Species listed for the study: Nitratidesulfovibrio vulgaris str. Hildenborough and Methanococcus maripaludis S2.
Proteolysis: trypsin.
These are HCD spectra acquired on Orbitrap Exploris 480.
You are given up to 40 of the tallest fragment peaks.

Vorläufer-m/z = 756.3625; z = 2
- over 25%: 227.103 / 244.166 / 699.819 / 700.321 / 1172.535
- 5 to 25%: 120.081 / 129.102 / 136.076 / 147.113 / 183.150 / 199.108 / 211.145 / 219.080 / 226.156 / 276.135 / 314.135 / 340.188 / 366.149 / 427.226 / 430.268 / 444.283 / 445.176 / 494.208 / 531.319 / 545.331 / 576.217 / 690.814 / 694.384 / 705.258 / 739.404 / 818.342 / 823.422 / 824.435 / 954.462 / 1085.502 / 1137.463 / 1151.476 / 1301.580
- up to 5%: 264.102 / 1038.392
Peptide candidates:
1) LPESMMEYTSVPK, probability 0.99
Mods: none | Precursor error: +3.8 ppm | Share of listed intensity explained: 85% | Backbone bonds with an ion: 11 of 12 | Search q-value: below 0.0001 | Source protein: Fructose-1,6-bisphosphate aldolase/phosphatase (fbp, Q6M0F4) | Location: 341-353 | Measured neutral mass: 1510.710 Da | Stretches of unproven order: S10-V11
Assignments: y2 at 244.166; y12^2+ isotope at 700.321; y12^2+ at 699.819; y10 at 1172.535; internal-PE at 227.103; y8 at 954.462; y11 at 1301.580; a2 at 183.150; b2 at 211.145; y1-18 at 129.102; internal-PES at 314.135; internal-PE-28 at 199.108; y7 at 823.422; y2-18 at 226.156; y9 at 1085.502; y6 at 694.384; b3 at 340.188; y1 at 147.113; y12-18^2+ at 690.814; internal-PESMME at 705.258; b7 at 818.342; internal-PESM at 445.176; internal-SM at 219.080; internal-PESMM at 576.217; y5 at 531.319; Imm-Y at 136.076; y4 at 430.268; b10-18 at 1151.476